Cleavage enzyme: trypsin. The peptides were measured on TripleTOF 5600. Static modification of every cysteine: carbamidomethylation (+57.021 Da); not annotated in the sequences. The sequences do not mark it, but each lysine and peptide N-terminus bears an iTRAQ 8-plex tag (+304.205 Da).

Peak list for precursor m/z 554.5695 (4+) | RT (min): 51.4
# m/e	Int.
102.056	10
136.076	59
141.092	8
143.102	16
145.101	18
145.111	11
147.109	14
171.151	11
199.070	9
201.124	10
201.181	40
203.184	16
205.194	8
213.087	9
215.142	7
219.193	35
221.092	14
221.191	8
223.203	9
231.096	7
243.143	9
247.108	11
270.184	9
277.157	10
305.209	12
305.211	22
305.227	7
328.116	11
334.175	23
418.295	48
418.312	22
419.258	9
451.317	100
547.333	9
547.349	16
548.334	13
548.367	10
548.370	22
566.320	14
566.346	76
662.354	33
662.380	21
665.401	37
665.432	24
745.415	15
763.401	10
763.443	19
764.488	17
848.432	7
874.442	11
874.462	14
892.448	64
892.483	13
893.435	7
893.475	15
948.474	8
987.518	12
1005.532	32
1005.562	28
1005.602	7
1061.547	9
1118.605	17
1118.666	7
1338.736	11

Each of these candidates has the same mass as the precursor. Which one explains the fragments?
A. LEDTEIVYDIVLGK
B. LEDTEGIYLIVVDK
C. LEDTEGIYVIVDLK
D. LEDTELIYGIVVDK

LEDTELIYGIVVDK, option D. Looking at matched b and y ions, we get 7 for A, 10 for B, 6 for C and 12 for D.

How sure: confident
Fragment assignments: [(136.076, "Imm-Y"), (213.087, "internal-TE-H2O"), (221.092, "internal-YG"), (231.096, "internal-TE"), (305.209, "tag ion"), (334.175, "internal-IYG"), (418.295, "b_1"), (451.317, "y_1"), (547.333, "b_2"), (548.334, "y_2-H2O"), (566.346, "y_2"), (662.354, "b_3"), (665.401, "y_3"), (745.415, "b_4-H2O"), (763.401, "b_4"), (764.488, "y_4"), (874.442, "b_5-H2O"), (892.448, "b_5"), (987.518, "b_6-H2O"), (1005.532, "b_6"), (1118.605, "b_7"), (1338.736, "b_9")]